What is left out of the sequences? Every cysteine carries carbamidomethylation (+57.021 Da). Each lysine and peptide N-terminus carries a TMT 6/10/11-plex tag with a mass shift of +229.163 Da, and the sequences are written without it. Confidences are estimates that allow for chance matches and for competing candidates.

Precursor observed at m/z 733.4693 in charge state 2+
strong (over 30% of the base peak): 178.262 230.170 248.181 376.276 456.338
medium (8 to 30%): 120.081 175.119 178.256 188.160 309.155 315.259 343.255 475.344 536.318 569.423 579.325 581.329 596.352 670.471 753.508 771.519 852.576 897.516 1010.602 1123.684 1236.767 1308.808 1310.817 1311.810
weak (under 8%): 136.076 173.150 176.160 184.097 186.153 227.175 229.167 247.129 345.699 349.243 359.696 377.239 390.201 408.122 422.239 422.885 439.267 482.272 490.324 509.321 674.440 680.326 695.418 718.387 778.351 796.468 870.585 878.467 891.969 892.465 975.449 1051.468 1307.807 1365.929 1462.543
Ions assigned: 175.119: y1 | 596.352: y5 | 695.418: y6 | 796.468: y7 | 897.516: y8 | 1010.602: y9 | 1123.684: y10 | 343.255: b1 | 456.338: b2 | 569.423: b3 | 670.471: b4 | 771.519: b5 | 870.585: b6 | 482.272: y4-NH3 | 579.325: y5-NH3 | 753.508: b5-H2O | 852.576: b6-H2O | 315.259: a1 | 309.155: internal PPN | 422.239: internal PPNL | 230.170: tag ion
Match: ILITTVPPNLR, confident, 99%
Modifications: only the fixed ones | Molecular formula: C65[13C]4H121N16[15N]O17 | Error: +0.7 ppm | Bond coverage: 7 of 10 | Precursor neutral mass: 1464.924 Da | Residues whose order the peaks leave open: P7-L10

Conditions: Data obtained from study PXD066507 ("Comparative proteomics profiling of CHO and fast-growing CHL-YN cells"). The sample was obtained from Cricetulus griseus. Conditions of this sample: tmt channels: CHO-K1-IgG cells, CHL-YN-IgG cells, lung tissue (triplicates); fraction: 23. The digesting enzyme was trypsin. Instrument used: Orbitrap Fusion Lumos. Fragmentation used: HCD.